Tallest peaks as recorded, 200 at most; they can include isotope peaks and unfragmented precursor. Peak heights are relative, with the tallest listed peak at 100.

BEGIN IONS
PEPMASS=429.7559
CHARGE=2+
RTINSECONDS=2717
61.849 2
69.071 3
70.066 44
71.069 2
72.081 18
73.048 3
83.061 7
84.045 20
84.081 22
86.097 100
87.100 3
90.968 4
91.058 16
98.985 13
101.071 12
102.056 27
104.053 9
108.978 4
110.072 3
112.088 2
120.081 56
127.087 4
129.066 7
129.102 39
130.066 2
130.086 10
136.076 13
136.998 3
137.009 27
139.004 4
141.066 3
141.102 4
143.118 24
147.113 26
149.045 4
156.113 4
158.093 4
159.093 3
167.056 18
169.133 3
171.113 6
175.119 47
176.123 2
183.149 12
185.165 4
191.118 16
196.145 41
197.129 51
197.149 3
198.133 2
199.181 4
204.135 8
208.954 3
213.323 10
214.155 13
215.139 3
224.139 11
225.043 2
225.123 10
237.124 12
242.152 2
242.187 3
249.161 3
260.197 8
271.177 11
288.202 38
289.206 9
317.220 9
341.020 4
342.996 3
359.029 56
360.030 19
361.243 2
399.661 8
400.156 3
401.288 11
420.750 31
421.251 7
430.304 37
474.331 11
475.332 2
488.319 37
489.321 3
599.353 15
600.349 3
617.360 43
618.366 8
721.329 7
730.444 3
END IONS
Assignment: QLESLIR (prob. 0.90)
Modified residues: none; Error: +0.2 ppm; Explained intensity: 38%; Bonds covered: 6 of 6; Neutral mass: 857.497 Da
Peak identities: 86.097 imm L/I | 175.119 y1 | 617.360 y5 | 288.202 y2 | 488.319 y4 | 420.750 prec-H2O++ | 102.056 imm E | 84.045 imm E-H2O | 599.353 y5-H2O | 214.155 a2 | 101.071 a1 | 401.288 y3 | 271.177 y2-NH3 | 224.139 b2-H2O | 225.123 b2-NH3 | 289.206 y2 isotope | 618.366 y5 isotope | 421.251 prec-H2O++ isotope | 158.093 y1-NH3 | 730.444 y6 | 489.321 y4 isotope | 87.100 imm L/I isotope | 242.152 b2 | 176.123 y1 isotope | 112.088 imm R-NH3

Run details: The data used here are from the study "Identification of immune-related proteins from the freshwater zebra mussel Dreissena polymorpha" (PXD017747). The sample was obtained from Dreissena polymorpha. Enzyme: trypsin. The data come from Q Exactive HF.